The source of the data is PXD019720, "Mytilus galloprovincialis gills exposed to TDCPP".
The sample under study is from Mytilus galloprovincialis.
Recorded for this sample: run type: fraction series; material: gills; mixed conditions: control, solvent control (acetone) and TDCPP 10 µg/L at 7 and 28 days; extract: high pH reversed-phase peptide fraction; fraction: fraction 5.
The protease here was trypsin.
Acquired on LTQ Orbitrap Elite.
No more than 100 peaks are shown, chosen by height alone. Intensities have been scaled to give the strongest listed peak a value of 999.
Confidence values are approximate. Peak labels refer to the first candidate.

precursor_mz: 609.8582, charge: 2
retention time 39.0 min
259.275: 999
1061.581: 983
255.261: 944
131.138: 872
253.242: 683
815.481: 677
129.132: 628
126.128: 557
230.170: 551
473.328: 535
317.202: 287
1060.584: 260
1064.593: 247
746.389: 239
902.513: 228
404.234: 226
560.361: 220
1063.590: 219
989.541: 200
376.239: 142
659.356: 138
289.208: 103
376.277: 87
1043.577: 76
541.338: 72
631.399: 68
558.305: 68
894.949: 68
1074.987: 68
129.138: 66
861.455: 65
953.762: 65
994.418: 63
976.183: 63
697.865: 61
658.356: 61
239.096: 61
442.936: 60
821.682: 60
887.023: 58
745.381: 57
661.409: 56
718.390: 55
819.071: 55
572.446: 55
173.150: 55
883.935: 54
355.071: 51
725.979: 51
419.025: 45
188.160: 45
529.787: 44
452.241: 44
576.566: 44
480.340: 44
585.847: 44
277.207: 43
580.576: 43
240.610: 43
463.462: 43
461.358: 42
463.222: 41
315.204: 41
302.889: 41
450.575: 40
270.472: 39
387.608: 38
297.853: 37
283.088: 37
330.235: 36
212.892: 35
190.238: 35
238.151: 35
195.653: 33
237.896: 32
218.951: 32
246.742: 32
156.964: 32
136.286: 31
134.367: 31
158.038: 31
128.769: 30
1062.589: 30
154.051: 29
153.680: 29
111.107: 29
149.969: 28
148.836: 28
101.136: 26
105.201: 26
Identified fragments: 376.277: y(1); 473.328: y(2); 560.361: y(3); 661.409: y(4); 815.481: y(6); 902.513: y(7); 317.202: b(1); 404.234: b(2); 558.305: b(4); 659.356: b(5); 746.389: b(6); 289.208: a(1); 376.239: a(2); 718.390: a(6); 230.170: tag ion; 126.128: reporter ion; 129.132: reporter ion; 129.138: reporter ion; 131.138: reporter ion
Top hit: [TMT6plex]-SSPGTSPK[TMT6plex]
Probability correct: 99%
Elemental formula: C47[13C]8H93N11[15N]2O17
Calculated mass: 1217.7021 Da
Intensity explained: 44%
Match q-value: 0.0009
Source protein: Protein scribble (MGAL_10B085492, A0A8B6F0T3)
Organism: Mytilus galloprovincialis
Residues whose order the peaks leave open: P3-G4